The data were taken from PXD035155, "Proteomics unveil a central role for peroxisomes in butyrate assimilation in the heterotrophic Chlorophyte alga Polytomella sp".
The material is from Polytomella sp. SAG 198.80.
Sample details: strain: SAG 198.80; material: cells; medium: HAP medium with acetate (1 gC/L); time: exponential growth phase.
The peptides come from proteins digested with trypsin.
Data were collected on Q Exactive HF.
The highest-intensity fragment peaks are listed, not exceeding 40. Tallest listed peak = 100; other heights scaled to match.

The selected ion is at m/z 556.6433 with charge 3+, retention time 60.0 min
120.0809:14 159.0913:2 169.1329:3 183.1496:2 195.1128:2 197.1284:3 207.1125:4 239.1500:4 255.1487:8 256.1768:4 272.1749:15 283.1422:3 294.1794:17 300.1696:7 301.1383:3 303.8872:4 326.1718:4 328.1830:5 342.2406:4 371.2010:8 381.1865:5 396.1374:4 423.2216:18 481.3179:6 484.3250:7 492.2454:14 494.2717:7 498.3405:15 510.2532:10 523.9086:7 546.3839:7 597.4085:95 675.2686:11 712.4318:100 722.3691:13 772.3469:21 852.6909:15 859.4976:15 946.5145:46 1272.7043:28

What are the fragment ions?
y3 342.2406
y4 498.3405
y5 597.4085
y6 712.4318
y7 859.4976
b2 300.1696
b4 494.2717
y4-NH3 481.3179
a2 272.1749
PV-CO internal 169.1329
PP internal 195.1128
PV internal 197.1284
VR internal 256.1768
PPV internal 294.1794
PVE internal 326.1718
DVR internal 371.2010
PPVE internal 423.2216
PPVES internal 510.2532
immonium F 120.0809
immonium W 159.0913

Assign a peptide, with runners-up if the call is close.
WLPPVESFDVRPLI
ID confidence: confident

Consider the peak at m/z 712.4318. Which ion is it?
m/z 712.4318 represents y6, namely the last 6 residues (DVRPLI), charge 1+.

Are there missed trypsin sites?
Missed cleavages: none.

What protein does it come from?
NADH dehydrogenase [ubiquinone] 1 alpha subcomplex subunit 13 (PPAR00522_LOCUS5815, A0A7S0UW27, Polytomella parva), residues 129 to 142.

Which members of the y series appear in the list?
y3, y4, y5, y6 and y7.